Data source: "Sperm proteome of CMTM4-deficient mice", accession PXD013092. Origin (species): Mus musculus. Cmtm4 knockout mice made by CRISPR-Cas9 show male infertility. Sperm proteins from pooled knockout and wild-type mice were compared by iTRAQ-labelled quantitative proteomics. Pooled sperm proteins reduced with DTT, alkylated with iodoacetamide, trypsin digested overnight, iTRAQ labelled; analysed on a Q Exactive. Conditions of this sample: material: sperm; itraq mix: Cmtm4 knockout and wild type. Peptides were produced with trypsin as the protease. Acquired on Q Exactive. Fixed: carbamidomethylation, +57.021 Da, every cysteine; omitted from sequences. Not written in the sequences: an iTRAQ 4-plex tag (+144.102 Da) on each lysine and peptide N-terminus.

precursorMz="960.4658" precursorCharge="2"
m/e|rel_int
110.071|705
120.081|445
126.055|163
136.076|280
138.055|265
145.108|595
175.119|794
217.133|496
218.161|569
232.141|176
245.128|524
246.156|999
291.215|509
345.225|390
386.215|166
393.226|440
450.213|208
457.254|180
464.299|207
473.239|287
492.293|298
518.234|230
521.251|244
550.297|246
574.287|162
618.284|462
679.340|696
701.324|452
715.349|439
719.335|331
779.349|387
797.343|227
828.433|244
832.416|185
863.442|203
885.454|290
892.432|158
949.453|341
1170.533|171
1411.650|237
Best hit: TFVQENVYDEFVER picked at isotope +1 (90%)
Modifications: only the fixed ones | Formula: C84[13C]3H127N20[15N]O28 | Explained intensity: 41% | Bonds covered: 8 of 13
Peaks accounted for: y1+ at 175.119; y4+ at 550.297; y5+ at 679.340; y9+ at 1170.533; b1+ at 246.156; b2+ at 393.226; b3+ at 492.293; b6+ at 863.442; a1+ at 218.161; a3+ at 464.299; Imm-F at 120.081; Imm-Y at 136.076; whole tag at 145.108